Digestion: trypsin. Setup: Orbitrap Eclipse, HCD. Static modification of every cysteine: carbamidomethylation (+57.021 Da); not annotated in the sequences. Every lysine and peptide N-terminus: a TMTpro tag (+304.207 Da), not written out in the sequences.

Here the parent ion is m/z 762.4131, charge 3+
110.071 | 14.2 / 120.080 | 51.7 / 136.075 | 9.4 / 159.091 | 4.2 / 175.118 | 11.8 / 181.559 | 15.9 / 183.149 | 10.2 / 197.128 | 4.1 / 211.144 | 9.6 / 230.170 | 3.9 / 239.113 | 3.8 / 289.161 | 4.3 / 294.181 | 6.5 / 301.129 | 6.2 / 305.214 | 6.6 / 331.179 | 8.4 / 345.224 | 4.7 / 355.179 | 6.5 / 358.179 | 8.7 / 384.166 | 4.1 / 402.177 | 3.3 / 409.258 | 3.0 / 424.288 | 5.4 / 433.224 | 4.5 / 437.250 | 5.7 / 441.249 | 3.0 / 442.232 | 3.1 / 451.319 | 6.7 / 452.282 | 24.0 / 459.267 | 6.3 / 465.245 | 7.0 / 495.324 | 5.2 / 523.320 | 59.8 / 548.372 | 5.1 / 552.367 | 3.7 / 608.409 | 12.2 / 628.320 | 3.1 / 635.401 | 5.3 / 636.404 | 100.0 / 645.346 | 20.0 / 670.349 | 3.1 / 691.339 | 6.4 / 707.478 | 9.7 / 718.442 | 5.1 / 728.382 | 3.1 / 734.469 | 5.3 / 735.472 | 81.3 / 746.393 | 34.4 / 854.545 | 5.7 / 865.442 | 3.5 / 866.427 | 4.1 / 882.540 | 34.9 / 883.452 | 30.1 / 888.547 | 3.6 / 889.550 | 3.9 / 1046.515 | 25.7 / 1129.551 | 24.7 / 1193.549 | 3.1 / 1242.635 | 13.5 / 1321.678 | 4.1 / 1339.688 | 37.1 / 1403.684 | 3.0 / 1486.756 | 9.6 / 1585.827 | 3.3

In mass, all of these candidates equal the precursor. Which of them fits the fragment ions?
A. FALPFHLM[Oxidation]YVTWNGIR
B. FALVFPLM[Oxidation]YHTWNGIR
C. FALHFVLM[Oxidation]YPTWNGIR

Which one? B, FALVFPLM[Oxidation]YHTWNGIR. Count the b and y ions that match: 8 for A, 15 for B and 8 for C.

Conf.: very strong
Labelled peaks: 110.07 imm(H) | 120.08 imm(F) | 136.08 imm(Y) | 159.09 imm(W) | 175.12 y1 | 183.15 PL-CO internal | 211.14 PL internal | 239.11 HT internal | 301.13 YH internal | 305.21 intact tag | 345.22 y3 | 358.18 PLM[Oxidation] internal | 384.17 YHT-H2O internal | 402.18 YHT internal | 424.29 a1 | 433.22 y7-H2O²⁺ | 442.23 y7²⁺ | 452.28 b1 | 459.27 y4 | 495.32 a2 | 523.32 b2 | 608.41 a3 | 628.32 y5-NH3 | 636.40 b3 | 645.35 y5 | 707.48 a4 | 728.38 y6-H2O | 735.47 b4 | 746.39 y6 | 854.55 a5 | 865.44 y7-H2O | 866.43 y7-NH3 | 882.54 b5 | 883.45 y7 | 1046.52 y8 | 1129.55 y9-CH4SO | 1193.55 y9 | 1242.64 y10-CH4SO | 1339.69 y11-CH4SO | 1403.68 y11 | 1486.76 y12-CH4SO | 1585.83 y13-CH4SO